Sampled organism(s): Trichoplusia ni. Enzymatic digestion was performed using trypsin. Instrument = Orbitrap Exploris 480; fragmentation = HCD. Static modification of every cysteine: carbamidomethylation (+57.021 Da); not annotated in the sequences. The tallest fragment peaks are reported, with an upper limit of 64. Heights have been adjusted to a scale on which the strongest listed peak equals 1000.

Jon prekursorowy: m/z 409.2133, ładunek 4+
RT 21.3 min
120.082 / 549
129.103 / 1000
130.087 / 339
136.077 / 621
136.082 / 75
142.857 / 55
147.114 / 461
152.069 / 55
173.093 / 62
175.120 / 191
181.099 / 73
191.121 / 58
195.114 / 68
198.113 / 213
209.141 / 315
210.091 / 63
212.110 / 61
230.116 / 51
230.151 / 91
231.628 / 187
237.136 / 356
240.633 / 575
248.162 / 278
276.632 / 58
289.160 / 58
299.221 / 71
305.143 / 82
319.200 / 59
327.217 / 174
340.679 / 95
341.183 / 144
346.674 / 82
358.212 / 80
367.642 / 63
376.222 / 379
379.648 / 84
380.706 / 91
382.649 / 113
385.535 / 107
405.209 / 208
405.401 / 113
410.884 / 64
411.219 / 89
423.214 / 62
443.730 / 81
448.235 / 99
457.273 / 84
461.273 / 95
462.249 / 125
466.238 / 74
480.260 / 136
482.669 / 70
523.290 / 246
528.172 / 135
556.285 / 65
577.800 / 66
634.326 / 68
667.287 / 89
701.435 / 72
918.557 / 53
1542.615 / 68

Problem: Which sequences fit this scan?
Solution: HVKDPDKYQFGATK
Estimated probability: 0.99

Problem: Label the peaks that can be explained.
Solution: F immonium = 120.08, y1-18 = 129.10, y1-17 = 130.09, Y immonium = 136.08, y1 = 147.11, int(AT) = 173.09, a2 = 209.14, int(GAT) = 230.12, y2-18 = 230.15, b4-18(2+) = 231.63, b2 = 237.14, b4(2+) = 240.63, y2 = 248.16, b5(2+) = 289.16, y3 = 319.20, int(KDP) = 341.18, b6(2+) = 346.67, y4-18 = 358.21, y4 = 376.22, y10(3+) = 385.54, b4-18 = 462.25, b4 = 480.26, y5 = 523.29, b9(2+) = 556.29, y10(2+) = 577.80, y6-17 = 634.33

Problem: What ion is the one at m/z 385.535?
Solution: The peak at m/z 385.535 is the ion y10(3+), which here means the last 10 residues (PDKYQFGATK), charge 3+.

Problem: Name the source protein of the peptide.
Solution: Unconventional myosin-Va isoform X1 (LOC113499869, A0A7E5W6V9), residues 740 to 753.